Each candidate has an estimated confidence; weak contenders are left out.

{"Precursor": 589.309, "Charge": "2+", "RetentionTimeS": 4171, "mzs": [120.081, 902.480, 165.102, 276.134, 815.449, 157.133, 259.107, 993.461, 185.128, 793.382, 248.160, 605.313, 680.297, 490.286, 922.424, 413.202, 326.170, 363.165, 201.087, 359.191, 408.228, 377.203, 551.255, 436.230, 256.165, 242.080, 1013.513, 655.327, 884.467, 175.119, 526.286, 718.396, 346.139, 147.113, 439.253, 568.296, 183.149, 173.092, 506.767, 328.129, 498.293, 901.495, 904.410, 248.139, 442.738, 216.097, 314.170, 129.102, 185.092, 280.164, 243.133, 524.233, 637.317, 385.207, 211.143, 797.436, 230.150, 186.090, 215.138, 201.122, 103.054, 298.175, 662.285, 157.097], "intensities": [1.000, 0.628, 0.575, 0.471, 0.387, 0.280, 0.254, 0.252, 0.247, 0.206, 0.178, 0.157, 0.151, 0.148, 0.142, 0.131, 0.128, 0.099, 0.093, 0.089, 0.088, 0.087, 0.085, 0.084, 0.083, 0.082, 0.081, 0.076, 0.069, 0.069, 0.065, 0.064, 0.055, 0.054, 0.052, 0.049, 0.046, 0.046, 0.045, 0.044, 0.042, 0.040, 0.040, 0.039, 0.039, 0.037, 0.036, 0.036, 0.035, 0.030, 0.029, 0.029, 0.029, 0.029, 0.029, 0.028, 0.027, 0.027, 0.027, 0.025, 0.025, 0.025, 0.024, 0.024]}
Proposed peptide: FQSPIN[Deamidated]IETK, near certain, 99%
Modified residues: deamidation on N6
Elemental formula: C53H84N12O18
Matched intensity: 61%
Backbone bonds with an ion: 8 of 9
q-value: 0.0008
Source protein: carbonic anhydrase (CA2, C0IX24)
Position in protein: 43-52
Organism: Stylophora pistillata
Neutral mass: 1176.603 Da
Assigned peaks: 147.113 is y(1)+, 248.160 is y(2)+, 377.203 is y(3)+, 490.286 is y(4)+, 605.313 is y(5)+, 718.396 is y(6)+, 815.449 is y(7)+, 408.228 is y(7)++, 902.480 is y(8)+, 276.134 is b(2)+, 363.165 is b(3)+, 129.102 is y(1)-H2O+, 230.150 is y(2)-H2O+, 359.191 is y(3)-H2O+, 797.436 is y(7)-H2O+, 884.467 is y(8)-H2O+, 442.738 is y(8)-H2O++, 506.767 is y(9)-H2O++, 259.107 is b(2)-NH3+, 346.139 is b(3)-NH3+, 248.139 is a(2)+, 157.097 is int. SP-CO, 183.149 is int. PI-CO, 185.092 is int. SP, 211.143 is int. PI, 215.138 is int. IE-CO, 216.097 is int. QS, 243.133 is int. IE, 280.164 is int. SPI-H2O, 298.175 is int. SPI, 326.170 is int. PIN[Deamidated], 413.202 is int. SPIN[Deamidated], 439.253 is int. PIN[Deamidated]I, 568.296 is int. PIN[Deamidated]IE, 120.081 is Imm-F

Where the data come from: Sample source (organism): Stylophora pistillata. Bleached skeletal powder cross-linked with BS3 (5 or 10 mM), decalcified in 0.5 M EDTA into soluble and insoluble fractions, SDS-PAGE stacked, in-gel trypsin digestion; C18 reversed-phase LC-MS/MS on Q Exactive HF, cross-link search. The sample: material: skeleton (cleaned skeletal powder); treatment: BS3 cross-linking; extract: EDTA-insoluble skeletal organic matrix. Proteins were cut into peptides with trypsin. Spectra from Q Exactive HF.